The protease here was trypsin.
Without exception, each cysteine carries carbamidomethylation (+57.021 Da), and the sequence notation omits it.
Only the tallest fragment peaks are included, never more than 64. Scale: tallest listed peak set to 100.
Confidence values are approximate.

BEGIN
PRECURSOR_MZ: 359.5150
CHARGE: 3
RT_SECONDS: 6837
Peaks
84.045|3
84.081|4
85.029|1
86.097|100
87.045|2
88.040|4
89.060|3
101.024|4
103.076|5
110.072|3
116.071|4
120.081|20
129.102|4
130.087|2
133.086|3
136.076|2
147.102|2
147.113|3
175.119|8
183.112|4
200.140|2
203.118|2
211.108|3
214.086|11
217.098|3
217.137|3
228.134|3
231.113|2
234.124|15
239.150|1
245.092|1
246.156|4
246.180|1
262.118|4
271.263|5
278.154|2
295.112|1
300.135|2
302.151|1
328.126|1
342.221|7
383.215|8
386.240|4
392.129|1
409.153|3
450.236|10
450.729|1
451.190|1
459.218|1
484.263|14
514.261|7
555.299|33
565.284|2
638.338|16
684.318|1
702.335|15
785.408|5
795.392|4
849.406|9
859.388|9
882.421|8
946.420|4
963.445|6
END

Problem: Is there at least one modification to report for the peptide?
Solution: Modified: yes (oxidation on M4).

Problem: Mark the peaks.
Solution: 175.119 y(1) +R, 246.156 y(2) +A, 383.215 y(3) +H, 484.263 y(4) +T, 555.299 y(5) +A, 278.154 y(5)++, 702.335 y(6) +M[+15.9949], 849.406 y(7) +F, 963.445 y(8) +N, 228.134 b(2) +IN, 234.124 y(4)-NH3++, 638.338 y(6)-CH4SO, 785.408 y(7)-CH4SO, 946.420 y(8)-NH3, 211.108 b(2)-NH3, 200.140 a(2), 262.118 int. NF, 295.112 int. FM[+15.9949], 409.153 int. NFM[+15.9949], 86.097 imm(L/I), 110.072 imm(H), 120.081 imm(F)

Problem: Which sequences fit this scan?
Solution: {"INFM[+15.9949]ATHAR": 0.99}

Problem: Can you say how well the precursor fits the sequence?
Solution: The theoretical value, m/z 359.5150, yields a relative error of -0.1 ppm.

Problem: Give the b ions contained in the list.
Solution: b2.

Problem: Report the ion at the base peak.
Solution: The identity of the m/z 86.097 peak is imm(L/I): the immonium ion of leucine or isoleucine.

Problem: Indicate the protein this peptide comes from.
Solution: 3,4-dihydroxy-2-butanone 4-phosphate synthase (ribB, O25484, Helicobacter pylori), residues 45 to 53.